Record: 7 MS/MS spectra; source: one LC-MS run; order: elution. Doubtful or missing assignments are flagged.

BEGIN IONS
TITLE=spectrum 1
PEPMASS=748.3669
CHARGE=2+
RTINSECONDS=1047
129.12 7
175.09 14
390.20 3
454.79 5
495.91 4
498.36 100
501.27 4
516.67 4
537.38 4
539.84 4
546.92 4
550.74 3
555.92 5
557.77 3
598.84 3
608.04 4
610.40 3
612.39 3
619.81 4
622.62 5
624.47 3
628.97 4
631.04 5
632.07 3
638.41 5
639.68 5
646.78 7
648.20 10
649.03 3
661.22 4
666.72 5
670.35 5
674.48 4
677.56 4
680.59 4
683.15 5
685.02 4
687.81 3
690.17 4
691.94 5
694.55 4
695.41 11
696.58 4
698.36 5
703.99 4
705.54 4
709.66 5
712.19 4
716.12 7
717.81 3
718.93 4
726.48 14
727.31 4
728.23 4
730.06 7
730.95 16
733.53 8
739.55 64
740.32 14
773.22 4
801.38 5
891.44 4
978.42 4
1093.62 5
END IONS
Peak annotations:
175.09  y1
390.20  y3
498.36  y9 2+
501.27  b5
537.38  y4
638.41  y5
648.20  y12 2+
695.41  y6
696.58  y6 isotope
739.55  precursor-H2O 2+
801.38  b8
891.44  y8-NH3
978.42  y9-NH3
1093.62  y10-NH3
Shortlist:
* LSGQDSGRGTFSQR (0.99)
Calculated mass: 1494.7175 Da
Share of listed intensity explained: 48%
Residues whose order the peaks leave open: L1-S2, G3-D5, S6-R8, S12-Q13

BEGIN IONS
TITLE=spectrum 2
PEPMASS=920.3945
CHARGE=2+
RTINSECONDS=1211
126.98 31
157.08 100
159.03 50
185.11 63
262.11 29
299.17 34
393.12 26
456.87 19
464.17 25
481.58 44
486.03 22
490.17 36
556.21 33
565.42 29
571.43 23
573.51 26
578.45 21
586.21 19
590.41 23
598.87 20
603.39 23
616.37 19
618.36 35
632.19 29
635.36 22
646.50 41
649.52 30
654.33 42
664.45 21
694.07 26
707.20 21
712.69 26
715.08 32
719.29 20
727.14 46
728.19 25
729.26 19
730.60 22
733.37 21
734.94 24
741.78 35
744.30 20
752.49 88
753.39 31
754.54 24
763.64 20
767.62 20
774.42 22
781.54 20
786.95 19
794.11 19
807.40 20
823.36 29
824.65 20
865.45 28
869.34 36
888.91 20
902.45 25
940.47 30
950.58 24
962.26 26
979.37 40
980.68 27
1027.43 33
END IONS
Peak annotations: none
Shortlist: unidentified

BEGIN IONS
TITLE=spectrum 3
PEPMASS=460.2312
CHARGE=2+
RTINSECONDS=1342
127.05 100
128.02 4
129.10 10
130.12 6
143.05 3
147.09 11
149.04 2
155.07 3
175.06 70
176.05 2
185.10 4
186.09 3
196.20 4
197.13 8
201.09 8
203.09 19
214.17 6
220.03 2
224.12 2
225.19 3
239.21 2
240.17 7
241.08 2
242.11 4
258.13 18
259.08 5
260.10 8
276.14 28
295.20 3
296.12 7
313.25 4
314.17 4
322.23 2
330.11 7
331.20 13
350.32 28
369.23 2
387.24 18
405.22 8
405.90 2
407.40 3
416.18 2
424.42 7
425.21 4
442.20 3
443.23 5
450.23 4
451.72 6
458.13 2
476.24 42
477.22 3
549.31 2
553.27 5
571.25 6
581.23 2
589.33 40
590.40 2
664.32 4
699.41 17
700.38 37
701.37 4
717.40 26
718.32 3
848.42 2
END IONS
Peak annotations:
129.10  y1-H2O
147.09  y1
175.06  a2
185.10  b2-H2O
203.09  b2
258.13  y2-H2O
276.14  y2
295.20  y5 2+
313.25  b3-H2O
314.17  b3-NH3
331.20  b3
350.32  y6-H2O 2+
387.24  y3-H2O
405.22  y3
476.24  y4
477.22  y4 isotope
571.25  y5-H2O
589.33  y5
590.40  y5 isotope
699.41  y6-H2O
700.38  y6-NH3
701.37  y6-NH3 isotope
717.40  y6
718.32  y6 isotope
848.42  y7
Shortlist:
* AMQIAEEK (0.98)
Calculated mass: 918.4481 Da
Share of listed intensity explained: 63%
Residues whose order the peaks leave open: none

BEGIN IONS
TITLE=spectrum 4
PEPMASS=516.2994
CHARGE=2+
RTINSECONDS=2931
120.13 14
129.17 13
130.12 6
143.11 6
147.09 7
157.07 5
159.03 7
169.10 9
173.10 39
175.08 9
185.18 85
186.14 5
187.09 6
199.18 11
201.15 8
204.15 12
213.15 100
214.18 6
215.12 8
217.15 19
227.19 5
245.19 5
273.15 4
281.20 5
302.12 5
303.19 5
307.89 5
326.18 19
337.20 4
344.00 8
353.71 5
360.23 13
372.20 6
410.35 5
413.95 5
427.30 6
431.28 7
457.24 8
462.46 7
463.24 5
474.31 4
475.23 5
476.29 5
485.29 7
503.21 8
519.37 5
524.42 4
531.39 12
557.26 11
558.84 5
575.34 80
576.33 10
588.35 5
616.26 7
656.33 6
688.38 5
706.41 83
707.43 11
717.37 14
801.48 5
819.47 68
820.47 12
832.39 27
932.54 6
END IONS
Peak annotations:
129.17  y1-H2O
147.09  y1
185.18  a2
187.09  y2-NH3
204.15  y2
213.15  b2
303.19  y3
326.18  b3
353.71  y8 2+
360.23  y4
410.35  y9 2+
431.28  y5
457.24  b4
557.26  y7-H2O
575.34  y7
576.33  y7 isotope
688.38  y8-H2O
706.41  y8
707.43  y8 isotope
801.48  y9-H2O
819.47  y9
820.47  y9 isotope
932.54  y10
Shortlist:
* VLIMGSAGVGK (0.99)
Calculated mass: 1030.5845 Da
Share of listed intensity explained: 63%
Residues whose order the peaks leave open: G5-S6

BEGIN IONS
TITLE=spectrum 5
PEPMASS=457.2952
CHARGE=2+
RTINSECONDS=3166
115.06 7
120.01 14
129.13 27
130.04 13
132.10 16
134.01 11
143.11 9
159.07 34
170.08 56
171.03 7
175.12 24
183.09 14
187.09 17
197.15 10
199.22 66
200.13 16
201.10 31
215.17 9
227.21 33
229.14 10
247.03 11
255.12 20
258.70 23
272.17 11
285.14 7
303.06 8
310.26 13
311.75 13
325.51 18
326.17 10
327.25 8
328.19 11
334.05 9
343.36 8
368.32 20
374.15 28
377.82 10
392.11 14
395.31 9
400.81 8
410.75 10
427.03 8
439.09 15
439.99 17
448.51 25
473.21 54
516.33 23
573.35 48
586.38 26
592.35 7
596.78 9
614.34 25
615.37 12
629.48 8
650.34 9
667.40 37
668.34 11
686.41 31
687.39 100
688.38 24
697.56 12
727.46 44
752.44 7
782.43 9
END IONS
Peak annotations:
175.12  y1
199.22  a2
227.21  b2
285.14  y2-H2O
303.06  y2
310.26  b3-H2O
328.19  b3
374.15  y3
400.81  y7 2+
448.51  precursor-H2O 2+
473.21  y4
586.38  y5
687.39  y6
688.38  y6 isotope
Shortlist:
* LLTLVAQR (0.98)
Calculated mass: 912.5757 Da
Share of listed intensity explained: 34%
Residues whose order the peaks leave open: none

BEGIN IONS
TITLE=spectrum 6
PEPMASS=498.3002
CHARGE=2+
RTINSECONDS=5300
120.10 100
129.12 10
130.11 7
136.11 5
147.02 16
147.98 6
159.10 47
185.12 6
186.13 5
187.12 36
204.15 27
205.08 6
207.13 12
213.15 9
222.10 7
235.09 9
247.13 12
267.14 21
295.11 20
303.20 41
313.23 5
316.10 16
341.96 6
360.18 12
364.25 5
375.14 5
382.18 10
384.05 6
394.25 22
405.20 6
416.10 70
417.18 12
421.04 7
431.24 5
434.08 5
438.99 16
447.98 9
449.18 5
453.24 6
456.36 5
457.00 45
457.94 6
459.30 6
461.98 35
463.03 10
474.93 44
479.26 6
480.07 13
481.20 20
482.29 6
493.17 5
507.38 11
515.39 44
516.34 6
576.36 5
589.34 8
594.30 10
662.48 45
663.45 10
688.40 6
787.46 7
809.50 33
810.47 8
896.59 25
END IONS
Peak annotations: none
Shortlist: no confident match

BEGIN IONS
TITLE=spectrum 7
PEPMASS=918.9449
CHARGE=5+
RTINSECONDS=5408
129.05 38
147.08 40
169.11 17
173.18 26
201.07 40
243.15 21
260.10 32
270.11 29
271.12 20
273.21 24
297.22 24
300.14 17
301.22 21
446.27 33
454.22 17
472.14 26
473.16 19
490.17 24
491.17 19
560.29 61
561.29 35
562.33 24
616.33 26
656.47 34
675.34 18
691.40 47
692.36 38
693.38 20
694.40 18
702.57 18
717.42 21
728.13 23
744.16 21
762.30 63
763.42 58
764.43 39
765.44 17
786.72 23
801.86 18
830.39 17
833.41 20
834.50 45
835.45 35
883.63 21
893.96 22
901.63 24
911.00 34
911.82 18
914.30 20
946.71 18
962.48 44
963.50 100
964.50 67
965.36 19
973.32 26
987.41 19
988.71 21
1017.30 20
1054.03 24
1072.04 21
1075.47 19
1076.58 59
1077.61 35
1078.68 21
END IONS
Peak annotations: none
Shortlist: unassigned

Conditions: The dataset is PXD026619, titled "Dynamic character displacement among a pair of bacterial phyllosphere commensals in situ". Species in the dataset: Rhizobium sp. Leaf68 and Sphingomonas sp. Leaf257. Protease used: trypsin. The spectra come from Orbitrap Fusion, and fragmentation was by HCD. Fragment tolerance: 0.5 m/z.